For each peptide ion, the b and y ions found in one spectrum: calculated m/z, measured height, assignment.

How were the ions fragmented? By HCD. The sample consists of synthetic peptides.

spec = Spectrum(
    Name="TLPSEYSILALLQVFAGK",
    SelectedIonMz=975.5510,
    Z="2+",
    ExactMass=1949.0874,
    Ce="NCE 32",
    ms2=[(147.113, 82, "y1+"), (204.134, 227, "y2+"), (215.139, 206, "b2+"), (275.171, 381, "y3+"), (422.240, 711, "y4+"), (521.308, 371, "y5+"), (649.367, 330, "y6+"), (762.451, 525, "y7+"), (868.485, 185, "y16++"), (875.535, 556, "y8+"), (946.572, 958, "y9+"), (1059.656, 999, "y10+"), (1172.740, 319, "y11+"), (1259.772, 546, "y12+"), (1422.836, 340, "y13+"), (1551.878, 72, "y14+"), (1638.910, 93, "y15+"), (1735.963, 155, "y16+")]
)

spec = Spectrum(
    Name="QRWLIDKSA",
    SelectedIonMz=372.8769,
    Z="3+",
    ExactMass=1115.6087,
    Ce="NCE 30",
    ms2=[(177.087, 226, "y2+"), (236.127, 107, "b3++"), (267.150, 178, "y5++"), (285.167, 785, "b2+"), (305.182, 500, "y3+"), (420.209, 999, "y4+"), (471.246, 868, "b3+"), (533.293, 523, "y5+"), (584.330, 809, "b4+"), (812.441, 107, "b6+")]
)

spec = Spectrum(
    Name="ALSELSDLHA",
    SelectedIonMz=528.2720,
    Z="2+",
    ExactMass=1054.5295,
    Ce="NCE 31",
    ms2=[(185.128, 380, "b2+"), (227.114, 450, "y2+"), (272.160, 90, "b3+"), (340.198, 160, "y3+"), (401.203, 50, "b4+"), (455.225, 70, "y4+"), (542.257, 450, "y5+"), (655.341, 410, "y6+"), (784.384, 170, "y7+"), (871.416, 999, "y8+")]
)

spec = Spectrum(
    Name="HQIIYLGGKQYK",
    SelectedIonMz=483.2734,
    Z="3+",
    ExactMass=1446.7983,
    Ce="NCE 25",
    ms2=[(266.125, 200, "b2+"), (328.182, 67, "b5++"), (340.690, 200, "y6++"), (379.209, 200, "b3+"), (397.232, 200, "y7++"), (478.764, 200, "y8++"), (492.293, 666, "b4+"), (591.848, 200, "y10++"), (623.351, 133, "y5+"), (655.356, 799, "b5+"), (655.877, 200, "y11++"), (680.373, 999, "y6+"), (793.457, 266, "y7+"), (956.520, 133, "y8+")]
)

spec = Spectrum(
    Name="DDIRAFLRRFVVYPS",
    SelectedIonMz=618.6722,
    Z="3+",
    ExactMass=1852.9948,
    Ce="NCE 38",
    ms2=[(203.103, 999, "y2+"), (231.061, 21, "b2+"), (366.166, 73, "y3+"), (500.246, 10, "b4+"), (645.857, 10, "b10++"), (677.885, 42, "y11++"), (695.391, 52, "b11++"), (744.925, 73, "b12++"), (826.457, 52, "b13++"), (867.472, 10, "y7+")]
)

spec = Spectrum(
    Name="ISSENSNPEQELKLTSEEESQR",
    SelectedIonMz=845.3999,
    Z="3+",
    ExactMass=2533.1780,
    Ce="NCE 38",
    ms2=[(175.119, 240, "y1+"), (201.123, 210, "b2+"), (303.178, 60, "y2+"), (390.210, 310, "y3+"), (417.198, 20, "b4+"), (483.212, 20, "y8++"), (519.252, 280, "y4+"), (531.241, 20, "b5+"), (603.802, 70, "y10++"), (648.295, 290, "y5+"), (660.344, 20, "y11++"), (732.316, 20, "b7+"), (777.337, 170, "y6+"), (788.894, 40, "y13++"), (853.416, 50, "y14++"), (864.369, 559, "y7+"), (901.942, 290, "y15++"), (958.963, 30, "y16++"), (965.417, 989, "y8+"), (1002.479, 30, "y17++"), (1059.501, 40, "y18++"), (1078.501, 999, "y9+"), (1206.596, 579, "y10+"), (1211.054, 10, "y21++"), (1319.680, 340, "y11+"), (1448.723, 200, "y12+"), (1576.781, 100, "y13+"), (1670.823, 10, "b15+"), (1705.824, 50, "y14+"), (1802.877, 110, "y15+")]
)